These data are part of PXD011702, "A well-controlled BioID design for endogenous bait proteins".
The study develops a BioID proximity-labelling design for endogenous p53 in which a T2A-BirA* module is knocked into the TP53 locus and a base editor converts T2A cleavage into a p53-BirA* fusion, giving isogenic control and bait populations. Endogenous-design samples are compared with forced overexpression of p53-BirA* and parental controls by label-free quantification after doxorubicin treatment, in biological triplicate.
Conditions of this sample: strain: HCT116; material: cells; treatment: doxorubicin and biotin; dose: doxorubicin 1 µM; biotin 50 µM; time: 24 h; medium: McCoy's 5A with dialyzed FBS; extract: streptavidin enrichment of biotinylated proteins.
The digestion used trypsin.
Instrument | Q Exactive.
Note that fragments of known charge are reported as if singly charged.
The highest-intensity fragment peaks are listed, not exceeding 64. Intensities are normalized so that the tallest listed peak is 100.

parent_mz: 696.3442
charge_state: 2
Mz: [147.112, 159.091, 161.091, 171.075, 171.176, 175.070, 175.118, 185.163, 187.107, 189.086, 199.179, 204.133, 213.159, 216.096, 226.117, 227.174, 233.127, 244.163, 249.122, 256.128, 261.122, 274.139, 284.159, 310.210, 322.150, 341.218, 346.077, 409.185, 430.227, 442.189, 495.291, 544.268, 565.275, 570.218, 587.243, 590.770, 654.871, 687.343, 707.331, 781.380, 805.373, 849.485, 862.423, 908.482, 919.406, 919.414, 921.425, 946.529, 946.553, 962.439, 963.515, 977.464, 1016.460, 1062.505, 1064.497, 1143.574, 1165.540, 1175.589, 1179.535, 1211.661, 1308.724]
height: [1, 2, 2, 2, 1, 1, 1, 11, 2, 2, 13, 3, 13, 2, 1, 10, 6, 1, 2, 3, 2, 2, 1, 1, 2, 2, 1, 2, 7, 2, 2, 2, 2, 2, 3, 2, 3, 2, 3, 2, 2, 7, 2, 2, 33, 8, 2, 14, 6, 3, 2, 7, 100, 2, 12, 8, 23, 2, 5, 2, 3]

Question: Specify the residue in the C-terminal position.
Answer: K (lysine).

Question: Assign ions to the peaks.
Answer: 147.112 y1+ +K, 204.133 y2+ +G, 430.227 y4+ +PE, 544.268 y5+ +N, 707.331 y6+ +Y, 919.414 y8+ +PD, 1016.460 y9+ +P, 1179.535 y10+ +Y, 213.159 b2+ +LV, 187.107 y2-NH3+, 185.163 a2+, 687.343 precursor-H2O++, 233.127 internal-YP-CO, 261.122 internal-YP, 587.243 internal-PPDYN

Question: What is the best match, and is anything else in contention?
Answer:
  LVYPPDYNPEGK (prob. 99%)

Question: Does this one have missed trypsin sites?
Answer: None were missed.